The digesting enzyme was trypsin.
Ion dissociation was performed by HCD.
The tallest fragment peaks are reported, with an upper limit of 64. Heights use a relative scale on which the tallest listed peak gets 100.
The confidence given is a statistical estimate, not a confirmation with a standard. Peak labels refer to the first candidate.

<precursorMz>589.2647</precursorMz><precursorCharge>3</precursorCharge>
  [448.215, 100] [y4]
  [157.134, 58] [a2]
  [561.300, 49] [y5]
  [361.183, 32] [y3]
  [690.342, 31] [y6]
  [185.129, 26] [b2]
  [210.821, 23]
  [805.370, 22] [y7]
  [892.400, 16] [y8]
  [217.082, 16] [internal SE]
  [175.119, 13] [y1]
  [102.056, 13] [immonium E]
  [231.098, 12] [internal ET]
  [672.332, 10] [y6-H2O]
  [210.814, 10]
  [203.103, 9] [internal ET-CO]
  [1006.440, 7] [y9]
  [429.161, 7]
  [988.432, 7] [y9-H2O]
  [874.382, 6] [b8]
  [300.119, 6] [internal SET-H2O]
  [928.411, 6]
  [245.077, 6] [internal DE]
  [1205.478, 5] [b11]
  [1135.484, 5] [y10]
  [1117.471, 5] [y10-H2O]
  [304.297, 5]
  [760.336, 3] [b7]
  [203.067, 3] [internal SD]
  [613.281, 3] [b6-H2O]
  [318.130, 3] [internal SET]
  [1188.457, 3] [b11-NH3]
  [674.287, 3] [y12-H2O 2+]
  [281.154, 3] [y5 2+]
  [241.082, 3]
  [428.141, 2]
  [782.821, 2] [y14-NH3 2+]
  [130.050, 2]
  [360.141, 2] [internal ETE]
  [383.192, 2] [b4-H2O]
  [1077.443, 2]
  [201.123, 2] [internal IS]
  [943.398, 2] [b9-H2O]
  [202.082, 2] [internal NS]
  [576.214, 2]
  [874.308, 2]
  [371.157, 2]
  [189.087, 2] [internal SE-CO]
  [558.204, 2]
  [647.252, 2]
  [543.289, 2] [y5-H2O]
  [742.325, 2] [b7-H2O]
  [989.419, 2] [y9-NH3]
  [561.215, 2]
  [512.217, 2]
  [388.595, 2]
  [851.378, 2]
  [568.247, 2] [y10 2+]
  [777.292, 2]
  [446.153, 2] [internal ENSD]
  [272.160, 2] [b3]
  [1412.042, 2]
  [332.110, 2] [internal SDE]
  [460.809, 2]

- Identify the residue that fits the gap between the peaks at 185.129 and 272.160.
  The step is 87.031; serine (S) has residue mass 87.032 and matches it.

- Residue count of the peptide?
  16 amino acid residues.

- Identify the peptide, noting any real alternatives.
  AISETEENSDELSGER (confidence 99%)

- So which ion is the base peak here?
  m/z 448.215: y4, the last 4 residues (SGER), charge 1+.

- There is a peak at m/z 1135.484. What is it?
  The ion y10 gives the peak at m/z 1135.484; it corresponds to the last 10 residues (ENSDELSGER), charge 1+.

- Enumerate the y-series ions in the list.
  y1, y3, y4, y5, y6, y7, y8, y9 and y10.